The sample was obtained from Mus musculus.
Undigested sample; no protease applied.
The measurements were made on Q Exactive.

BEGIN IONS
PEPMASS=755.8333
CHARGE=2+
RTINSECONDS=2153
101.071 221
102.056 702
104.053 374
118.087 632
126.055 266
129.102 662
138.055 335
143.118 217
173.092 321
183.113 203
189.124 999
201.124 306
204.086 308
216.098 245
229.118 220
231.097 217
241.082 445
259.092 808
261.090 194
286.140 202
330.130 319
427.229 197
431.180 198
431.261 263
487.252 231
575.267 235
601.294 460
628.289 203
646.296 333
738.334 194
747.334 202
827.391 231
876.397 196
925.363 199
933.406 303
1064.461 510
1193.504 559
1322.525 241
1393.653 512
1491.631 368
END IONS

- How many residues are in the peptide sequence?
  The peptide has 14 residues.

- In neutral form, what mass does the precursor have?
  It is 1509.652 Da, since (m/z − 1.00728) × 2 gives that value.

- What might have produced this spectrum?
  SKTEEATEGMEEAV
Estimated confidence: confident

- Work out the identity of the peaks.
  {"118.087": "y1 +V", "189.124": "y2 +A", "575.267": "b5", "646.296": "b6 +A", "876.397": "b8 +TE", "933.406": "b9 +G", "1064.461": "b10 +M", "1193.504": "b11 +E", "1322.525": "b12 +E", "628.289": "b6-H2O", "747.334": "precursor-NH3^2", "330.130": "int. EEA", "431.180": "int. TEEA", "102.056": "imm E", "104.053": "imm M"}

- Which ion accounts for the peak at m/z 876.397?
  m/z 876.397 is assigned as b8, that is, the first 8 residues (SKTEEATE), charge 1+.

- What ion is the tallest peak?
  The peak at m/z 189.124 comes from y2, that is, the last 2 residues (AV), charge 1+.